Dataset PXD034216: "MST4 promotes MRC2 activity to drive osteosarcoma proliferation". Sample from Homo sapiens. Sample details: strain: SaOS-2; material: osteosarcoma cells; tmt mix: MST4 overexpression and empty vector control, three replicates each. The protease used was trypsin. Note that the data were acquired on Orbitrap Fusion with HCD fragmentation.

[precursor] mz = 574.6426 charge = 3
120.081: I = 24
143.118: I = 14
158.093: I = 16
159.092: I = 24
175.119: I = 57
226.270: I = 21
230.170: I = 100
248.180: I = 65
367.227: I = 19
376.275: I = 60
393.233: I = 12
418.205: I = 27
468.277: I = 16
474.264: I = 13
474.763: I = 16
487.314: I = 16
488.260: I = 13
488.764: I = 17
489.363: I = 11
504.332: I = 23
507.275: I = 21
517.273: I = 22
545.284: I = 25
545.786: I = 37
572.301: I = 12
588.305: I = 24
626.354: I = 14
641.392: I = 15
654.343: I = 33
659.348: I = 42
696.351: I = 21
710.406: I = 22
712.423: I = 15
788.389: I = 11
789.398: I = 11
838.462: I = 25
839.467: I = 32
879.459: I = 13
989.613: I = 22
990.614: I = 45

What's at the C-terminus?
The residue is lysine (K).

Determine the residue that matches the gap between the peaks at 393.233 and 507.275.
For a gap of 114.042, the match is asparagine (N), with residue mass 114.043.

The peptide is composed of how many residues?
Its length is 10 residues.

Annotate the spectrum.
230.17 -> tag ion; 376.28 -> y(1)+; 654.34 -> b(3)+; 120.08 -> Imm-F; 504.33 -> y(2)+; 507.28 -> b(2)+; 641.39 -> y(3)+; 712.42 -> y(4)+; 626.35 -> a(3)+; 879.46 -> b(5)+; 393.23 -> b(1)+

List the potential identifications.
- [+229.1629]-YNFPQMAHQK[+229.1629], 99%

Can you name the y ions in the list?
y1, y2, y3 and y4.

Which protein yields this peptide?
Ribonuclease 3 (DROSHA, Q9NRR4), residues 1332 to 1341.

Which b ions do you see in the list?
b1, b2, b3 and b5.